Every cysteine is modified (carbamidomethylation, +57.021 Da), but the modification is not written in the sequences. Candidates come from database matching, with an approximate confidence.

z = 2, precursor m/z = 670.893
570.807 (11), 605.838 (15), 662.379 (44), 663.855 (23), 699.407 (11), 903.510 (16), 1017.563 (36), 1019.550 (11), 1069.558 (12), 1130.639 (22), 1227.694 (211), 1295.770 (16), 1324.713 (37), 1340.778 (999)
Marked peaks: 903.510 y7, 1017.563 y8, 1130.639 y9, 1227.694 y10, 605.838 y10-NH3 2+, 662.379 precursor-NH3 2+, 1340.778 precursor
First choice: IPLNTEQK[hydroxyisobutyryl]ALK [0.30]; IPLNTEQKALK[hydroxyisobutyryl] [0.05]

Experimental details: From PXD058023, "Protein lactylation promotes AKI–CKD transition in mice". The sample under study is from Mus musculus. Proteins were proteolysed with trypsin. Data were collected on timsTOF Pro. Where isotope peaks gave a fragment's charge, it was converted to its singly charged m/z.